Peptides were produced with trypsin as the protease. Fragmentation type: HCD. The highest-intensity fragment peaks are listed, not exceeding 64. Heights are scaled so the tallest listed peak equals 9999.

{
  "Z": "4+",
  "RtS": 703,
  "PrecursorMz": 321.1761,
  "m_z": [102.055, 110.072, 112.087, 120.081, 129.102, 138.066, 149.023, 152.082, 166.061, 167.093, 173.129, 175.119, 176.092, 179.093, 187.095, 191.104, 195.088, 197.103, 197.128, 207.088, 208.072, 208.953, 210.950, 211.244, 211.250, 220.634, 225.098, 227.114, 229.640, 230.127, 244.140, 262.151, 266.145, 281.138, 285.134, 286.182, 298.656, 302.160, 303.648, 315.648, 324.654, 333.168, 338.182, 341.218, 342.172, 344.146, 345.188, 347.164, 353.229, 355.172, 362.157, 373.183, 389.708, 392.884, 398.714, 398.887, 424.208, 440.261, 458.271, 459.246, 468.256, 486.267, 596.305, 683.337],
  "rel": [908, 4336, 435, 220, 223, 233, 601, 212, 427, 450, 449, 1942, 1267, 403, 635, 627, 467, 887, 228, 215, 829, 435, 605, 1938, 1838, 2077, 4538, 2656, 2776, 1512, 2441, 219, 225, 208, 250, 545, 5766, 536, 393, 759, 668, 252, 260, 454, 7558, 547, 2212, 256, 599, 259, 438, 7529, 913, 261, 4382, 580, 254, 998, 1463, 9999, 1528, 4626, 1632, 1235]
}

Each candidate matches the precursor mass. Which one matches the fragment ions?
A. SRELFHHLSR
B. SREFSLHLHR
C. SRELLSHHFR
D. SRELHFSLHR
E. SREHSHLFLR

The answer is C. Matched b and y ions stand at 9 for A, 5 for B, 14 for C, 8 for D and 6 for E.

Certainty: very strong
Matched peaks: imm. E = 102.055; imm. H = 110.072; imm. R-NH3 = 112.087; imm. F = 120.081; y1 = 175.119; b3²⁺ = 187.095; internal SH-CO = 197.103; internal SH-H2O = 207.088; internal SH = 225.098; b2-NH3 = 227.114; y3²⁺ = 230.127; b2 = 244.140; y6³⁺ = 266.145; internal HF = 285.134; y4²⁺ = 298.656; y5-H2O²⁺ = 333.168; internal LSH = 338.182; y5²⁺ = 342.172; internal SHH-H2O = 344.146; a3 = 345.188; b3-H2O = 355.172; internal SHH = 362.157; b3 = 373.183; y6-H2O²⁺ = 389.708; y6²⁺ = 398.714; y9³⁺ = 398.887; a4 = 458.271; y3 = 459.246; b4-H2O = 468.256; b4 = 486.267; y4 = 596.305; y5 = 683.337